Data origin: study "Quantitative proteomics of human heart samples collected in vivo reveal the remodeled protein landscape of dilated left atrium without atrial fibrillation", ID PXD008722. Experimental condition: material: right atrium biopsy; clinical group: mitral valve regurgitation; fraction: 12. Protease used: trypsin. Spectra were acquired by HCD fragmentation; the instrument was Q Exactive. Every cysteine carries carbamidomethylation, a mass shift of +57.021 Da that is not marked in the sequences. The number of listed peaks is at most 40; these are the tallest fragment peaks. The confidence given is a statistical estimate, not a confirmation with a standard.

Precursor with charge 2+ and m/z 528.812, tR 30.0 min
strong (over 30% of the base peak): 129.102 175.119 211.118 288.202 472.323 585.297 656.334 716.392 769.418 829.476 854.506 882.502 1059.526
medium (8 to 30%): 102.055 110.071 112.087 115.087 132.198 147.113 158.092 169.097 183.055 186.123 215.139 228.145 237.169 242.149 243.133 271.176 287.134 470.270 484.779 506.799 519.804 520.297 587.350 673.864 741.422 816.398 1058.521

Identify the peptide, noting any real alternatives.
  ARLEDALLR, 0.99

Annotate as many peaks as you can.
y1 175.12
y2 288.20
y4 472.32
y5 587.35
y6 716.39
y7 829.48
b2 228.15
b4 470.27
b5 585.30
b6 656.33
b7 769.42
b8 882.50
y1-NH3 158.09
y2-NH3 271.18
y8-NH3^2 484.78
b2-NH3 211.12
a7 741.42
a8 854.51
p-H2O^2 519.80
p-NH3^2 520.30
internal-LE-CO 215.14
internal-LE 243.13
imm E 102.06
imm R-NH3 112.09

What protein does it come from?
Synemin (SYNM, O15061), residues 249 to 257.

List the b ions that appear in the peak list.
b2, b4, b5, b6, b7 and b8.

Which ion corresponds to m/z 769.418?
m/z 769.418 represents b7, namely the first 7 residues (ARLEDAL), charge 1+.